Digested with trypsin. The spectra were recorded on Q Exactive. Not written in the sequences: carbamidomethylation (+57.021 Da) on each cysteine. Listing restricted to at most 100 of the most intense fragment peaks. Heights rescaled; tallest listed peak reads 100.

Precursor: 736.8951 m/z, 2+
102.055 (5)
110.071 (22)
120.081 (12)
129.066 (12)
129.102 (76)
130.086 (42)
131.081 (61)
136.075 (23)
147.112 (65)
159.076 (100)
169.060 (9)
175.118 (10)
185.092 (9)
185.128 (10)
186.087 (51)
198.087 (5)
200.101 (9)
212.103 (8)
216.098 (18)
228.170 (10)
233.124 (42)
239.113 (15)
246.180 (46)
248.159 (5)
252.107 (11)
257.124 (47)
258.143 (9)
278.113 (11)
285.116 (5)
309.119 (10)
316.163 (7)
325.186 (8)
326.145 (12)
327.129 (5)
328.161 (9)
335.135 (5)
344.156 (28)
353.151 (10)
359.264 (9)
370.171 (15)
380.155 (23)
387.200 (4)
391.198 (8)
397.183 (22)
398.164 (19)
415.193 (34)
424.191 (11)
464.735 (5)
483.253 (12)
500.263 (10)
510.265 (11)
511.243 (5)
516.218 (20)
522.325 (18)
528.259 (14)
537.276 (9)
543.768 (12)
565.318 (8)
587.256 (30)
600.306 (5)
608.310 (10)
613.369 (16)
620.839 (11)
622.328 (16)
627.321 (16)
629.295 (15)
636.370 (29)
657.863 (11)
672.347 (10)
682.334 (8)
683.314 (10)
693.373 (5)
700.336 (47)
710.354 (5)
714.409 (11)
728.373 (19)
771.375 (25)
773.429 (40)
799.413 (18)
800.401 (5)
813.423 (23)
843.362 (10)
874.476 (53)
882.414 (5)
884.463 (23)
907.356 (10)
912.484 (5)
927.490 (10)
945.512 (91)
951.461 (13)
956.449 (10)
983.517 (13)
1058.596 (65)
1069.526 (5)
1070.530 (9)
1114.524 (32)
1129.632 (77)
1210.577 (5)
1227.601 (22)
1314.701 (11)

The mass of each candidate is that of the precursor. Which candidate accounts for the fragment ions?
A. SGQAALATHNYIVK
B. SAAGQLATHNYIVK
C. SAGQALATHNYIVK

Candidate C: SAGQALATHNYIVK.

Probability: 99%
Fragment assignments:
ion	m/z
b2	159.076
y8	945.512
y10	1129.632
y1-H2O	129.102
y9	1058.596
y1	147.112
a2	131.081
y7	874.476
internal-GQ	186.087
internal-AGQ	257.124
y2	246.180
y1-NH3	130.086
y6	773.429
b5	415.193
b11	1114.524
y5	636.370
b4	344.156
immonium Y	136.075
b12	1227.601
immonium H	110.071
b5-H2O	397.183
internal-THNY	516.218
b5-NH3	398.164
b3	216.098
y4	522.325
internal-TH	239.113
b10	951.461
internal-AG	129.066
b4-H2O	326.145
internal-HN	252.107
y11-NH3^2	620.839
internal-ATHN	424.191
y12^2	657.863
b6-H2O	510.265
y12	1314.701
internal-NY	278.113
y2-H2O	228.170
internal-AL	185.128
internal-QA	200.101
y3	359.264
internal-AGQA	328.161
y10^2	565.318
internal-NYI	391.198
a4	316.163
y13^2	693.373
b4-NH3	327.129
b3-H2O	198.087
b12-NH3	1210.577
a5	387.200